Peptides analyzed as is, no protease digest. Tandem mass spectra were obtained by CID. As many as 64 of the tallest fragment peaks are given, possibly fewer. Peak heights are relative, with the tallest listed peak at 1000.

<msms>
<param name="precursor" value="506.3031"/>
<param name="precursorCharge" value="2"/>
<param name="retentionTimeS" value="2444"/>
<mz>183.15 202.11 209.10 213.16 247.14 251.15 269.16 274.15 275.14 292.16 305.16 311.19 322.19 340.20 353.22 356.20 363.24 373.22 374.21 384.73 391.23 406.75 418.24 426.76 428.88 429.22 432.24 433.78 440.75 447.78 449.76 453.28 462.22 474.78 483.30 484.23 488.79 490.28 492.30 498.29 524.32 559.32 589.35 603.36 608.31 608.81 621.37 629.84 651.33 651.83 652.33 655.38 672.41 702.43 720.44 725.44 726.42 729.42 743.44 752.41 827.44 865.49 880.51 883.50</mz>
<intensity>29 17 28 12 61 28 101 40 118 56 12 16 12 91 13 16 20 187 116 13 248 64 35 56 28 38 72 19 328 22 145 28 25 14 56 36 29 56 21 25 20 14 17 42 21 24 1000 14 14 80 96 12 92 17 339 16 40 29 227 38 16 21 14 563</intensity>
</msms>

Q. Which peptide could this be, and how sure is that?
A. KYVPAIAHL
Probability correct: 0.99

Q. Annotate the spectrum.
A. {"internal AH": 209.10, "y2-18": 251.15, "y2": 269.16, "b2-18": 274.15, "b2-17": 275.14, "b2": 292.16, "y6^2": 311.19, "y3-18": 322.19, "y3": 340.20, "internal PAIA": 353.22, "a3": 363.24, "b3-18": 373.22, "b3-17": 374.21, "b3": 391.23, "b8-17^2": 432.24, "b8^2": 440.75, "y4": 453.28, "internal PAIAH": 490.28, "y5": 524.32, "b5": 559.32, "y6": 621.37, "b6-17": 655.38, "b6": 672.41, "y7": 720.44, "b7-18": 725.44, "b7-17": 726.42, "b7": 743.44, "b8": 880.51, "y8": 883.50}